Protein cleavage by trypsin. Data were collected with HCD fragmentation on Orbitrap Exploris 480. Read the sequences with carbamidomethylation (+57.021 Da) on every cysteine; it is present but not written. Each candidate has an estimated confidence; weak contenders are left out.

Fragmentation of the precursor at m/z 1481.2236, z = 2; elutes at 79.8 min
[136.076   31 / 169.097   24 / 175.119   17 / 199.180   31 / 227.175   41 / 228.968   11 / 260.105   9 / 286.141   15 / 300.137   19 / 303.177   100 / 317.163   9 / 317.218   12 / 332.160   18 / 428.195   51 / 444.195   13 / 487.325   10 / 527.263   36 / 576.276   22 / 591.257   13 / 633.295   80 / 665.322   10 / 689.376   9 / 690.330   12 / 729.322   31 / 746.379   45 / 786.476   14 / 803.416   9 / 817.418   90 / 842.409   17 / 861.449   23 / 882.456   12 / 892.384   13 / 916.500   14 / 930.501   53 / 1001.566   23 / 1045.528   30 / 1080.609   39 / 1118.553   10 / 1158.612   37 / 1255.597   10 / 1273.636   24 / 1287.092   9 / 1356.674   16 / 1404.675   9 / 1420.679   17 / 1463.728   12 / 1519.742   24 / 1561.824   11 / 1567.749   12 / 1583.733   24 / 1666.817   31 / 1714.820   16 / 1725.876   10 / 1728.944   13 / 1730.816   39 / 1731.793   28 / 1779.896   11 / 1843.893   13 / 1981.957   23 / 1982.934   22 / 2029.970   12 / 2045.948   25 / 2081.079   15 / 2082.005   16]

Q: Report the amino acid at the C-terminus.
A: Arginine, R.

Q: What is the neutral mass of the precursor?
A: 2960.433 Da; that is (m/z − 1.00728) times 2.

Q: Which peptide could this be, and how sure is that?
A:
- LIYPAMQVSDIFYM(ox)DLDIALGGTDQR, very high

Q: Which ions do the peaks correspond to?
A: {"y1": 175.119, "y2": 303.177, "y5": 576.276, "y6": 633.295, "y7": 746.379, "y9": 930.501, "y10": 1045.528, "y11": 1158.612, "y12": 1273.636, "y13": 1420.679, "y14": 1583.733, "y15": 1730.816, "y16": 1843.893, "y18": 2045.948, "b2": 227.175, "b6": 689.376, "b7": 817.418, "b8": 916.500, "b10": 1118.553, "y13-CH4SO": 1356.674, "y14-CH4SO": 1519.742, "y15-CH4SO": 1666.817, "y16-CH4SO": 1779.896, "y18-CH4SO": 1981.957, "a2": 199.180, "int PA": 169.097, "int MQ": 260.105, "int PAM": 300.137, "int YPA": 332.160, "int PAMQ": 428.195, "int PAMQV": 527.263, "imm Y": 136.076}

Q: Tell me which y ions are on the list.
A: y1, y2, y5, y6, y7, y9, y10, y11, y12, y13, y14, y15, y16 and y18.

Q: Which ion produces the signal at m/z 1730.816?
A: At m/z 1730.816 the ion is y15, which denotes the last 15 residues (FYMDLDIALGGTDQR), charge 1+.